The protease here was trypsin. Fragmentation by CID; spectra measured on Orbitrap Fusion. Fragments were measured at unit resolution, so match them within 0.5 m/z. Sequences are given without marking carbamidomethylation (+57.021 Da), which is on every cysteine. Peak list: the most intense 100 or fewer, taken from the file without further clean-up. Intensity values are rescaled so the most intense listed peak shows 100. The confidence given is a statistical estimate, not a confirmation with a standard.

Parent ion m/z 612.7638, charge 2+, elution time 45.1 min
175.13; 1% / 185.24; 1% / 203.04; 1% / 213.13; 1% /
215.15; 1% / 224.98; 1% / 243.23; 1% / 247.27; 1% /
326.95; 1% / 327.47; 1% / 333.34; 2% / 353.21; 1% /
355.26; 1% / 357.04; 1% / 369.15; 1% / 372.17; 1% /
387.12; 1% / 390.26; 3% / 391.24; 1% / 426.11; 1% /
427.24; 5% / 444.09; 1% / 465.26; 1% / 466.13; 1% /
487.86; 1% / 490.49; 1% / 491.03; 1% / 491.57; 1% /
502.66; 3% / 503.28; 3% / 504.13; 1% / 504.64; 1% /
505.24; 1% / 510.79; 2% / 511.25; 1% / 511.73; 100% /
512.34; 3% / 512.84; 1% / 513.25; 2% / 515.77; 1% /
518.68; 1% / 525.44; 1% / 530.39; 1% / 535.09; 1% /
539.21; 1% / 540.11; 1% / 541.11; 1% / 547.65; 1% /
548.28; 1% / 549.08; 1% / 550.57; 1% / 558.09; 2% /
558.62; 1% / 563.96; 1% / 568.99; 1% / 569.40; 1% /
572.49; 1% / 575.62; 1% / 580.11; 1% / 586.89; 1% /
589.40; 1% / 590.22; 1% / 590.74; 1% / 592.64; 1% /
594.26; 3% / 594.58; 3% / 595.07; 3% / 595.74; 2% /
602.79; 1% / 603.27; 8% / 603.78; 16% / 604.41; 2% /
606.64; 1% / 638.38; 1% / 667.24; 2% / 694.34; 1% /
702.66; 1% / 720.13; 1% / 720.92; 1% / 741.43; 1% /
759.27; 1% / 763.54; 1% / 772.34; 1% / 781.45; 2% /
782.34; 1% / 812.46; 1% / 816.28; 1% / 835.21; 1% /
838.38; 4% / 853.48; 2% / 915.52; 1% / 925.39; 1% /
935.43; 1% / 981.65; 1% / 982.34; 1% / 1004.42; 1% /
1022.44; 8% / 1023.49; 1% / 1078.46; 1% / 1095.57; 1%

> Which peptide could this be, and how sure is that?
SDPSGNYNGWK
P(correct): 99%
Could also be: none close

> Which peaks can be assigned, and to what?
y2: 333.34
y3: 390.26
y7: 838.38
y9: 1022.44
y9++: 511.73
y9-H2O++: 502.66
prec-H2O++: 603.78
y3 M+1: 391.24
y9 M+1: 1023.49

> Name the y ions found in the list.
y2, y3, y7 and y9.